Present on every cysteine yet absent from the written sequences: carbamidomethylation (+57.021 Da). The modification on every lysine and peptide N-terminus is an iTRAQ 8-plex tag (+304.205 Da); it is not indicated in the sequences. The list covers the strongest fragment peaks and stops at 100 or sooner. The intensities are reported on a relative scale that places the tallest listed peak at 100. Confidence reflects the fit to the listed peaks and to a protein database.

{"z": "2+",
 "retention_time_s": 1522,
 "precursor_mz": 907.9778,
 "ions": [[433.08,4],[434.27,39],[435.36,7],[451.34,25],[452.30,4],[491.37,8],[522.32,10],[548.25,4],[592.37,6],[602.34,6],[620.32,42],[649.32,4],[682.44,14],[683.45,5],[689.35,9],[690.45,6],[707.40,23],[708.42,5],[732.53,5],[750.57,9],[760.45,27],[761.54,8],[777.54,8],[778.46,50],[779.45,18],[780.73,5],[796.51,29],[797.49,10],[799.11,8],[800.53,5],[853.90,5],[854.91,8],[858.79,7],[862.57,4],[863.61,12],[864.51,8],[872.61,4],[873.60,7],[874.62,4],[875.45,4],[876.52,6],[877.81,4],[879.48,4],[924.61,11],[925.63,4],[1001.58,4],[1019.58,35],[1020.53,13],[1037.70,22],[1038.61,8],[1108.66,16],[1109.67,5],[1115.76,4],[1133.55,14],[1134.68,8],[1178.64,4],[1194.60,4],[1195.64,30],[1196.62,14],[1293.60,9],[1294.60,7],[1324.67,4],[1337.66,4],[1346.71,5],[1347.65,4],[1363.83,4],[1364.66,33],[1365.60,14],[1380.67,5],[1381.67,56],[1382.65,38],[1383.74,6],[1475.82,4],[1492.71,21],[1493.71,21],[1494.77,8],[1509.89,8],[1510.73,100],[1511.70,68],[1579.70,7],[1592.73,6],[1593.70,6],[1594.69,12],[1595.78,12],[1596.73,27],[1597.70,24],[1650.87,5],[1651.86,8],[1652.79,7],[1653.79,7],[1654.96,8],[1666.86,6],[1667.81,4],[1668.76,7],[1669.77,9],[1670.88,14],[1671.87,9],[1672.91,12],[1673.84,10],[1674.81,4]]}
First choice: EGESALQNCAK
How sure: 99%
PTMs: only the fixed ones
Molecular formula: C61[13C]14H127N21[15N]2O26S
Calculated mass: 1813.9454 Da
Precursor error: -2.4 ppm
Matched intensity: 53%
Bond coverage: 10 of 10
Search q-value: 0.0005
Observed mass: 1813.941 Da
Order not fixed by the main ion series: none
Ion assignments:
434.27,b1
435.36,b1 isotope
451.34,y1
452.30,y1 isotope
491.37,b2
522.32,y2
592.37,a3
602.34,b3-H2O
620.32,b3
682.44,y3
683.45,y3 isotope
689.35,b4-H2O
707.40,b4
708.42,b4 isotope
760.45,b5-H2O
761.54,b5-H2O isotope
778.46,b5
796.51,y4
797.49,y4 isotope
873.60,b6-H2O
874.62,b6-H2O isotope
924.61,y5
925.63,y5 isotope
1001.58,b7-H2O
1019.58,b7
1037.70,y6
1038.61,y6 isotope
1108.66,y7
1109.67,y7 isotope
1133.55,b8
1134.68,b8 isotope
1178.64,y8-NH3
1195.64,y8
1196.62,y8 isotope
1293.60,b9
1294.60,b9 isotope
1324.67,y9
1346.71,b10-H2O
1363.83,y10-H2O
1364.66,b10
1365.60,b10 isotope
1381.67,y10
1382.65,y10 isotope

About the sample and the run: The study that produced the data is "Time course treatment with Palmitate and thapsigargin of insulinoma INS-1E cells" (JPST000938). Derived from Rattus rattus. The sample: material: INS-1E insulinoma cells; strain: INS-1E. Proteins were subjected to digestion with trypsin. Spectra were recorded on LTQ Orbitrap Velos using CID fragmentation. Expect fragment mass errors of up to 0.5 m/z.